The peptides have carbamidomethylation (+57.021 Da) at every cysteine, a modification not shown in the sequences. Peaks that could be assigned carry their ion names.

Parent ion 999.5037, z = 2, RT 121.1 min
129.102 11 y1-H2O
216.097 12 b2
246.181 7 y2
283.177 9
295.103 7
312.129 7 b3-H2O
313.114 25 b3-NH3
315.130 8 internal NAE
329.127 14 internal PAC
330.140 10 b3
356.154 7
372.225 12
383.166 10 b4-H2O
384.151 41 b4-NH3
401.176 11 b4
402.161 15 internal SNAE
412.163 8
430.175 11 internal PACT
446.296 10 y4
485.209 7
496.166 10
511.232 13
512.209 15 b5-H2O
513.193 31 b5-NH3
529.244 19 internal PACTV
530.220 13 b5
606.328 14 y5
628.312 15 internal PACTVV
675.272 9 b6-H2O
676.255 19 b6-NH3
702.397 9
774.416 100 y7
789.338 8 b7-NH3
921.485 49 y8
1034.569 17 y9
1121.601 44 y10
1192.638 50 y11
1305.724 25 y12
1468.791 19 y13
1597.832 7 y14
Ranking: {"QSNAEYLASLFPACTVVK": "99%"}
PTMs: only the fixed ones
Mass error: +0.0 ppm
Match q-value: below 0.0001
Species: Mus musculus
Neutral mass: 1996.993 Da
Residues the ladder does not order: Q1-S2, P12-A13, T15-V16, V17-K18

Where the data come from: The analysed material came from Mus musculus. Protein digestion was performed with trypsin. The mass spectrometer used was Orbitrap Exploris 480, with HCD as the fragmentation method.